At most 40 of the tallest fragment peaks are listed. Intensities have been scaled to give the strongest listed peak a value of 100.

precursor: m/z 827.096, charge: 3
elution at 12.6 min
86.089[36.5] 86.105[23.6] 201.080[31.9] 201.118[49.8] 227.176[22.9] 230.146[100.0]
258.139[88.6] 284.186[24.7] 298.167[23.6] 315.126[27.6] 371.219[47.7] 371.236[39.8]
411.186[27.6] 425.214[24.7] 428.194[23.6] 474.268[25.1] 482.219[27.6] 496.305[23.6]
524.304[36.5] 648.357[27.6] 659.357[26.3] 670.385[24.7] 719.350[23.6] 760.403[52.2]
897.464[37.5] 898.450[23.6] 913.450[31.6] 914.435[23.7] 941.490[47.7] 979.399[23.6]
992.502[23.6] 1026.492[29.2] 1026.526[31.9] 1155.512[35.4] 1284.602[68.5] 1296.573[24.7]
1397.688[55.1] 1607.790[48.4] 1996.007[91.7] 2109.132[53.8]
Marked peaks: internal-LL = 227.176 | a2 = 230.146 | b2 = 258.139 | b3 = 371.236 | y4 = 474.268 | y6 = 659.357 | y7 = 760.403 | y8 = 897.464 | y16++ = 913.450 | y9 = 1026.492 | y10 = 1155.512 | y11 = 1284.602 | y12 = 1397.688 | y14 = 1607.790 | y18 = 1996.007 | y19 = 2109.132
Interpretation: (+57.02)-SLLLGLMSPIIEEEHTGQAEVR
Confidence: speculative
Not ruled out: (+57.02)-SILLGLMSPIIEEEHTGQAEVR (speculative)
These differ only by I and L, which have the same mass.
Observed mass: 2478.266 Da

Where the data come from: Sample details: organism: Helicobacter pylori. Proteins were digested with trypsin.